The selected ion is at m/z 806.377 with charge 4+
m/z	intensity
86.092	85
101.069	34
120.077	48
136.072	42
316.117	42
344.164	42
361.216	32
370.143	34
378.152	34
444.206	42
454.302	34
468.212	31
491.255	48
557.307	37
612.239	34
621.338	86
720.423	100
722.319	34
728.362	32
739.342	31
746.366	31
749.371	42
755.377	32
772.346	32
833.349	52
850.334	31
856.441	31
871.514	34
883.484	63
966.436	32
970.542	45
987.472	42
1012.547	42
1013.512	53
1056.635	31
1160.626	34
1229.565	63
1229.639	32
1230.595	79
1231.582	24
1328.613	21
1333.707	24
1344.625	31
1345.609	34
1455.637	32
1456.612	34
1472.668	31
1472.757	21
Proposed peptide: ITFEC[+57.0215]AQISGSPAFQLQDGC[+57.0215]EYVFIWR
Match probability: 90%
Explained intensity: 27% | Bond coverage: 7 of 26 | Residues the ladder does not order: I1-E4, C5-A6, Q7-L16, G19-E21, V23-R27
Ions assigned:
b4	491.255
internal-PAFQL	557.307
y5	720.423
b6	722.319
b7-NH3	833.349
y6	883.484
y9	1229.565
y10	1344.625
b13-NH3	1345.609
y11-NH3	1455.637
y11	1472.668

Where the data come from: The sample originates from Homo sapiens. Deep one-shot shotgun proteome profiling of an adult human dermal fibroblast cell line using a two-meter monolithic silica C18 capillary column without prefractionation. Triplicate measurements were merged to build a customised protein database for a project on iPS cells. Digested with trypsin. The instrument in this experiment was TripleTOF 5600.